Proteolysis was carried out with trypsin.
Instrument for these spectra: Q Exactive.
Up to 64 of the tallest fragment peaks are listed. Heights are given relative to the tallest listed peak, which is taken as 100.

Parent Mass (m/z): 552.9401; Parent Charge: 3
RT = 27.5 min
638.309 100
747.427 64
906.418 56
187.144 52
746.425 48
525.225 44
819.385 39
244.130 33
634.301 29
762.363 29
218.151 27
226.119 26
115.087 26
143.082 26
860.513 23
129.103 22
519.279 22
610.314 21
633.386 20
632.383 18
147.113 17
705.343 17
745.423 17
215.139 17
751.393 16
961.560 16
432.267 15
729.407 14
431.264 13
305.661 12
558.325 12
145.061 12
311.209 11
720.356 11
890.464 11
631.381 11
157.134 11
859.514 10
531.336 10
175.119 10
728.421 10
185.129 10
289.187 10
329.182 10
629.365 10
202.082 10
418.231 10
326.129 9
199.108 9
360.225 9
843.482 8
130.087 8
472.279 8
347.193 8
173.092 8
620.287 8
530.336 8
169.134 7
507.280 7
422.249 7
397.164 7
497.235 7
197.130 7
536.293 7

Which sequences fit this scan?
MGHAGALISGGADTAEAK
Certainty: high
Other candidates: none found

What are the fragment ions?
147.113,y1+
218.151,y2+
347.193,y3+
418.231,y4+
519.279,y5+
634.301,y6+
705.343,y7+
762.363,y8+
819.385,y9+
906.418,y10+
326.129,b3+
397.164,b4+
525.225,b6+
638.309,b7+
751.393,b8+
129.103,y1-H2O+
130.087,y1-NH3+
329.182,y3-H2O+
610.314,a7+
202.082,internal-SGG